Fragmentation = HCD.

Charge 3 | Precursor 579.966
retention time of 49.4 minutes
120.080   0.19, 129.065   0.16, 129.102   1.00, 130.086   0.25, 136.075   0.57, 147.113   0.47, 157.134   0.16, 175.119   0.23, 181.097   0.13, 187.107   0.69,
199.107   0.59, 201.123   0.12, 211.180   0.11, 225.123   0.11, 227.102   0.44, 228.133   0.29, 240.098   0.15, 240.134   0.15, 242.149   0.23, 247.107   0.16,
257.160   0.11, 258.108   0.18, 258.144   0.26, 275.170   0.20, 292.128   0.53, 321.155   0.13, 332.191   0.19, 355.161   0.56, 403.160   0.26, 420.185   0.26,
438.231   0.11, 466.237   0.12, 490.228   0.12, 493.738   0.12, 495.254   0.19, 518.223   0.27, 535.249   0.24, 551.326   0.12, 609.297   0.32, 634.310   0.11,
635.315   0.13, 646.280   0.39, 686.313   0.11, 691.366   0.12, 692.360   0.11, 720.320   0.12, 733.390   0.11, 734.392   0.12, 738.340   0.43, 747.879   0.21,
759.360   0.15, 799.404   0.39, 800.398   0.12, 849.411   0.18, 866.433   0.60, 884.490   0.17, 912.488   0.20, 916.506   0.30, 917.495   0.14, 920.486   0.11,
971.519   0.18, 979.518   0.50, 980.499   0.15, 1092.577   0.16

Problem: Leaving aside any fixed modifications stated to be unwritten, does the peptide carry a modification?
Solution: No.

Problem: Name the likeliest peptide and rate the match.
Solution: PEQYQILKENYGQK
Confidence: 99%

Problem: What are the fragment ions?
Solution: {"129.102": "y1-H2O", "130.086": "y1-NH3", "136.075": "imm. Y", "147.113": "y1", "199.107": "a2", "227.102": "b2", "240.098": "internal EQ-H2O", "242.149": "internal QI", "257.160": "y2-H2O", "258.108": "internal EQ", "258.144": "y2-NH3", "275.170": "y2", "292.128": "internal QY", "332.191": "y3", "355.161": "b3", "420.185": "internal QYQ", "490.228": "a4", "495.254": "y4", "518.223": "b4", "535.249": "internal KENY", "609.297": "y5", "646.280": "b5", "692.360": "y11++", "738.340": "y6", "747.879": "y12-NH3++", "759.360": "b6", "849.411": "y7-NH3", "866.433": "y7", "979.518": "y8"}

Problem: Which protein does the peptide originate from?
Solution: Farnesyl pyrophosphate synthase (FDPS, P14324), residues 346 to 359.